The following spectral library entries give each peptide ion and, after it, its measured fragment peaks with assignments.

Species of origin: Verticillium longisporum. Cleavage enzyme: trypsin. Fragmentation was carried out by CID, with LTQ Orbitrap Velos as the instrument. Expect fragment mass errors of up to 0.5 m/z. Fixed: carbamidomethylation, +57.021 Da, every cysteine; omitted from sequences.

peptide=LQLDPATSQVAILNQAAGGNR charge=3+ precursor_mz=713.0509
'867.96','999' b17^2
'832.63','722' b16^2
'403.32','591' y4
'474.36','457' y5
'787.55','352' y8
'695.55','350'
'675.84','249' b13^2
'619.52','236' b12^2
'859.09','195' b17-H2O^2
'701.58','193'
'896.41','174' b18^2
'444.21','168'
'939.52','164'
'427.34','162'
'924.90','157' b19^2
'868.94','155'
'457.44','152'
'982.45','147' b20^2
'770.68','144'
'346.15','136' y3
'692.47','136'
'948.79','131' y19^2
'1124.53','126' b11
'797.06','122' b15^2
'676.46','121'
'394.41','109' y8^2
'1350.83','103' b13
'1054.28','103'
'1237.03','103'
'704.81','102'
'386.30','101' y4-NH3
'788.43','99' y8+i
'1237.64','97' b12
'671.66','94'
'703.90','91'
'503.40','91'
'824.60','86'
'673.44','85' y7
'687.42','85'
'798.03','83'
'834.58','82' y17^2
'884.12','81'
'892.07','81' y18^2
'545.38','79' y6
'698.75','78'
'696.53','74'
'812.65','74'
'726.30','74'
'866.58','73'
'674.27','73'
'811.61','70'
'289.29','70' y2
'859.86','68'
'883.34','64'
'276.16','64'
'978.48','62'
'847.53','61'
'556.51','59'
'347.34','58'
'685.23','56'
'404.36','56' y4+i
'1300.49','55'
'900.54','55' y9
'825.62','54'
'1084.43','53'
'642.41','53'
'554.01','53'
'475.41','52' y5+i
'562.86','52'
'968.11','52'
'414.12','51'
'648.53','51'
'613.95','51'
'498.42','50'
'270.22','46'
'387.12','46'
'932.54','46'
'542.30','46'
'450.71','45'
'500.46','44'
'668.37','44'
'898.29','44'
'615.25','43'
'1012.72','43' y20^2
'565.55','42'
'966.88','42'
'1221.09','41'
'680.46','40'
'768.42','40'
'1114.55','39'
'827.08','38'
'897.33','38'
'702.19','38'
'1079.93','37'
'790.17','37'
'448.33','37'
'1238.84','37' b12+i
'845.63','37'
'1235.15','36'
'429.01','36'
Match confidence: confident

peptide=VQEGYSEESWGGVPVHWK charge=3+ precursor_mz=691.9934
'924.08','999' y16^2
'859.41','219' y15^2
'680.36','166'
'915.03','128' y16-H2O^2
'666.38','95' y5
'682.66','88'
'979.48','80'
'749.58','79' y13^2
'831.21','69' y14^2
'652.91','64'
'860.25','57'
'333.69','56' y5^2
'659.30','54' y17^3
'674.08','53'
'822.59','39' y7
'670.36','39'
'879.53','34' y8
'228.29','34' b2
'577.21','31'
'968.27','31'
'667.46','29' y5+i
'988.13','28' y17^2
'871.64','23' b16^2
'683.58','23'
'660.04','22'
'654.09','22'
'671.35','20'
'642.39','19'
'210.82','18'
'1309.56','18'
'628.56','16'
'641.40','16'
'576.39','15'
'953.26','15'
'638.01','14'
'673.26','14'
'675.54','14'
'651.25','14'
'956.15','14'
'874.95','14'
'833.28','13'
'655.97','13'
'655.25','13'
'783.57','13'
'937.48','13'
'878.10','13'
'862.58','13'
'357.21','12'
'832.19','12'
'1408.56','12'
'512.76','12'
'619.13','12'
'770.91','12'
'922.81','11'
'765.34','11'
'534.36','11'
'1154.47','11'
'647.24','11'
'575.40','11'
'546.29','11'
'1116.51','10'
'611.02','10'
'1308.52','10'
'677.19','10'
Match confidence: confident

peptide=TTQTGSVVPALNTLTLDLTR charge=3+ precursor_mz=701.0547
'689.05','999'
'683.21','533' b14-H2O^2
'664.30','373' y12^2
'682.23','259'
'676.38','193'
'677.36','184'
'675.00','182'
'655.26','176'
'774.57','176' b8
'718.42','171' y6
'686.25','162'
'657.60','149'
'504.38','148' y4
'831.54','143' y7
'536.77','141'
'672.37','136'
'963.82','132'
'781.23','131'
'642.03','123'
'534.82','122'
'471.97','119' b10^2
'587.15','117'
'643.88','115'
'857.08','112' b17^2
'509.18','107'
'790.71','107' b16-H2O^2
'458.06','104'
'276.25','103' y2
'863.67','102'
'580.75','101' y10^2
'1028.71','100' y9-H2O
'691.40','99'
'940.97','95'
'684.47','91'
'913.52','90' b18^2
'853.31','88'
'851.75','86'
'689.70','85'
'667.53','85'
'647.52','81'
'338.98','80'
'846.48','71'
'678.46','70'
'1198.44','68'
'510.92','67'
'826.43','66'
'352.53','66'
'1293.77','65'
'584.53','63'
'636.71','61'
'761.96','61'
'627.56','60'
'1105.62','59'
'731.89','58'
'379.68','58'
'648.37','57'
'665.40','57'
'1043.69','56'
'936.90','56'
'942.45','55' b10
'904.55','52'
'711.62','52'
'475.41','51'
'363.07','51'
'656.51','51'
'561.30','50'
'445.49','49'
'547.39','48'
'782.39','48'
'1424.48','48'
'415.51','48'
'789.66','47'
'1055.30','47'
'435.41','47'
'579.27','46'
'428.34','45'
'517.85','45'
'976.17','45'
'372.04','43'
'666.61','43'
'871.27','42'
'642.79','42'
'865.58','42'
'624.70','41'
'644.51','41'
'483.57','40'
'514.26','38'
'470.36','37'
'537.59','37'
'855.23','37'
'818.39','36'
'932.58','36' y8
'877.19','35'
'622.20','35'
'641.35','35'
'825.61','34'
'354.45','34'
'802.48','34'
'929.62','34'
'742.81','33'
Match confidence: confident